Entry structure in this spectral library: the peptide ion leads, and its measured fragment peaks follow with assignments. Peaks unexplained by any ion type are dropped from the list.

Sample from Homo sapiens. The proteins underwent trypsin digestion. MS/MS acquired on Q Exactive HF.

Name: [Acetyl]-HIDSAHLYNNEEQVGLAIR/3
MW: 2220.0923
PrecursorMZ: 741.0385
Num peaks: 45
110.07 71 imm. H
136.08 18 imm. Y
152.08 65 a1
175.12 26 y1
180.08 12 b1
242.15 5 int GLA
244.09 4 int NE
265.16 22 a2
275.15 19 b2-H2O
288.20 3 y2
293.16 25 b2
343.15 14 b6-H2O²⁺
352.16 100 b6²⁺
359.24 14 y3
408.18 4 b3
408.70 38 b7²⁺
411.16 13 int DSAH
472.32 3 y4
495.22 4 b4
529.35 56 y5
538.25 4 b9-H2O²⁺
547.26 17 b9²⁺
548.25 31 b5-H2O
566.26 33 b5
628.41 35 y6
668.80 6 b11²⁺
675.32 13 a6
685.30 12 b6-H2O
703.32 31 b6
733.32 11 b12²⁺
735.35 4 precursor-NH3³⁺
756.48 33 y7
798.39 4 b7-H2O
816.40 12 b7
885.52 35 y8
956.45 5 y17-NH3²⁺
997.52 3 y9-NH3
1014.55 17 y9
1111.58 4 y10-NH3
1128.60 18 y10
1225.62 12 y11-NH3
1242.65 35 y11
1388.68 5 y12-NH3
1405.72 27 y12
1518.77 4 y13
Estimated confidence: good

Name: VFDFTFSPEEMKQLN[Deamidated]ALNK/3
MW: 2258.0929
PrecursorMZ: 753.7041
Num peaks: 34
102.06 3 imm. E
120.08 100 imm. F
129.10 29 y1-H2O
130.09 4 y1-NH3
147.11 7 y1
185.09 3 int SP
199.11 4 int PE-CO
219.15 69 a2
221.13 6 int FT-CO
227.10 5 int PE
228.13 3 int LN
235.11 24 int FS
244.13 4 y2-NH3
247.14 20 b2
249.12 11 int FT
261.15 17 y2
263.10 16 int FD
346.14 12 int DFT-H2O
356.14 12 int PEE
362.17 25 b3
364.15 14 int DFT
374.24 7 y3
445.28 18 y4
560.30 16 y5
673.39 4 y6
708.36 13 y12²⁺
743.36 6 y13-NH3²⁺
751.87 17 y13²⁺
801.45 6 y7
825.40 4 y14²⁺
875.94 6 y15²⁺
929.54 5 y8
1397.71 3 y12-H2O
1415.70 18 y12
Estimated confidence: firm